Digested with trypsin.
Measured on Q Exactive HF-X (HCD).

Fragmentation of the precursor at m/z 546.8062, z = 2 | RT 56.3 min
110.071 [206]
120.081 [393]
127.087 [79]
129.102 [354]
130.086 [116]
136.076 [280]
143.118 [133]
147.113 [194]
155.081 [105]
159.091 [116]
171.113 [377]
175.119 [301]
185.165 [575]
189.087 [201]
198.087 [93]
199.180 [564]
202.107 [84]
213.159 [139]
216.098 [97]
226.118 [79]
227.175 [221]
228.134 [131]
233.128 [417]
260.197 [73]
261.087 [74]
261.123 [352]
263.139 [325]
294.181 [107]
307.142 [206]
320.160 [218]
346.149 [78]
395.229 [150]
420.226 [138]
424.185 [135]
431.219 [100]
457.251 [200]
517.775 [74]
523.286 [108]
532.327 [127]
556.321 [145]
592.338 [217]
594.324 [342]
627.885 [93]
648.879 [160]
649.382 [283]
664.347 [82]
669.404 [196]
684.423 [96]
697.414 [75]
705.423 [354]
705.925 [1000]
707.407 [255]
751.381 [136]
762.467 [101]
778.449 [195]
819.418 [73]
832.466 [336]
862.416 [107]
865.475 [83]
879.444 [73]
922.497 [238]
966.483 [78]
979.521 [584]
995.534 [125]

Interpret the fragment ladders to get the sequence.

Precursor m/z 546.8062 at 2+ works out to 1091.598 Da neutral mass.

With water plus a proton (19.018) as the starting point, the y ladder from the C-terminus reads:
y1 147.113: +128.095 = K
y2 294.181: +147.068 = F
y3 395.229: +101.048 = T
y4 523.286: +128.057 = Q
y5 594.324: +71.038 = A
y6 707.407: +113.083 = L/I
y7 778.449: +71.042 = A
y8 865.475: +87.026 = S
y9 922.497: +57.022 = G
y10 979.521: +57.024 = G
The whole peptide (MH+) lies 113.08 above the last y ion, matching L/I

From the N-terminus, the b series, with one proton (1.007) as its origin:
b2 171.113: +170.106 = possibly A + V, or G + L/I
b3 228.134: +57.021 = G

We match the spectrum to LGGSALAQTFK, calculated mass 1091.598 Da. Note that the steps do not separate L from I.

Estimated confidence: confident
Assigned peaks: 120.081 is imm(F), 129.102 is y1-H2O, 130.086 is y1-NH3, 143.118 is a2, 147.113 is y1, 171.113 is b2, 198.087 is internal GSA-H2O, 216.098 is internal GSA, 228.134 is b3, 294.181 is y2, 395.229 is y3, 523.286 is y4, 594.324 is y5, 707.407 is y6, 778.449 is y7, 865.475 is y8, 922.497 is y9, 979.521 is y10